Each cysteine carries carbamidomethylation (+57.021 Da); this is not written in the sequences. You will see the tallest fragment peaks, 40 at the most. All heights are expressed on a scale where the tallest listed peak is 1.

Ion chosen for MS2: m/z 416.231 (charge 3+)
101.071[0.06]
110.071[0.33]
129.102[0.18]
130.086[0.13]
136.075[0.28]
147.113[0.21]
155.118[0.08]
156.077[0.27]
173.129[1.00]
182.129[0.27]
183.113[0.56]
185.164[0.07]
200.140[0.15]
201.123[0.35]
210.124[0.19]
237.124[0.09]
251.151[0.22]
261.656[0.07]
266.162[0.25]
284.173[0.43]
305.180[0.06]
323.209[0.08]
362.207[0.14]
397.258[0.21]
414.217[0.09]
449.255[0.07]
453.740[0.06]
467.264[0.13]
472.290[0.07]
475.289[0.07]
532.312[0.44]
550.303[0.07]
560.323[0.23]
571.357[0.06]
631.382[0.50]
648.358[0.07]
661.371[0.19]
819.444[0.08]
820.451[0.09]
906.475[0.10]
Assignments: 147.113: y1, 284.173: y2, 397.258: y3, 560.323: y4, 661.371: y5, 819.444: y7, 906.475: y8, 453.740: y8^2, 129.102: y1-H2O, 130.086: y1-NH3, 266.162: y2-H2O, 210.124: b2-H2O, 323.209: b3-H2O, 467.264: b5-H2O, 101.071: a1, 200.140: a2, 414.217: int. YLH, 110.071: imm H, 136.075: imm Y, 820.451: y7 isotope
Suggested sequence: QVLSGTTYLHK, confident, 99%
Formula: C56H91N15O17
Theoretical neutral mass: 1245.6717 Da
Share of listed intensity explained: 43%
Bonds covered: 7 of 10
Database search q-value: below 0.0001
Protein match: Calcium-dependent protein kinase 1 (CDPK3, A0A125YQG4)
Observed mass: 1245.671 Da
Order taken from the database: Q1-L3, G5-T6

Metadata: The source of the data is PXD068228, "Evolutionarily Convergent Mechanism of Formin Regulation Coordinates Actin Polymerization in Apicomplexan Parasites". Sample: Toxoplasma gondii ME49. Sample details: strain: ME49; extract: in-gel tryptic digest. Digestion enzyme: trypsin. The instrument in this experiment was Orbitrap Eclipse.